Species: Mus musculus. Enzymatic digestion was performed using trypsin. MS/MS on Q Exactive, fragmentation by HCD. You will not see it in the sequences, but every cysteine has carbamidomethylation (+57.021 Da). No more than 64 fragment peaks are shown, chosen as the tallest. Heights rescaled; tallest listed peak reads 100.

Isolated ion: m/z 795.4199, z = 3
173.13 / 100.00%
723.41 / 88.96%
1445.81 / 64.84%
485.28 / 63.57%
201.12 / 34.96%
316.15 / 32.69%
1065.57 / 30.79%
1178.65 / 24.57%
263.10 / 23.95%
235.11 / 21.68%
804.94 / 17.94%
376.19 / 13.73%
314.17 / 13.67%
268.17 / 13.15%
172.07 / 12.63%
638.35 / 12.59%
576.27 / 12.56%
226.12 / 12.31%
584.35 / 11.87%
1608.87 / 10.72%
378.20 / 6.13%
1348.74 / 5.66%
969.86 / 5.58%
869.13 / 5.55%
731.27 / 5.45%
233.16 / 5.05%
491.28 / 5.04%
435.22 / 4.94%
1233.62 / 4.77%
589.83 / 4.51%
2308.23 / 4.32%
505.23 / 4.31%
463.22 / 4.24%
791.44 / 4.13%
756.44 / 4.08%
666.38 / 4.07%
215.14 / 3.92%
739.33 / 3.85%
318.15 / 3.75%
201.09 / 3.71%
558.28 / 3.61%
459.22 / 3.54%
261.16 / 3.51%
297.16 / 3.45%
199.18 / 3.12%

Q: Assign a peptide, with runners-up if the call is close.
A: TVDFLEAYPGILGQK(gg)FLGSSK
Confidence in the match: 0.99
Also possible: -

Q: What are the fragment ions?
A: a2 173.13; int EA 201.09; b2 201.12; int FL-28 233.16; int AY 235.11; int FL 261.16; int DF 263.10; int PGI 268.17; int LEA 314.17; b3 316.15; int YPG 318.15; int DFL 376.19; y4 378.20; a4 435.22; b4 463.22; y5 491.28; int DFLE 505.23; y10(2+) 589.83; y6 638.35; y13(2+) 723.41; y14(2+) 804.94; y9 1065.57; y10 1178.65; y12 1348.74; y13 1445.81; y14 1608.87

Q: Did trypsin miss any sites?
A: There are none.

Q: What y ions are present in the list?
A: y4, y5, y6, y9, y10, y12, y13 and y14.

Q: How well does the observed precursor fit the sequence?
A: Using the theoretical m/z of 795.4214, one obtains an error of -1.9 ppm.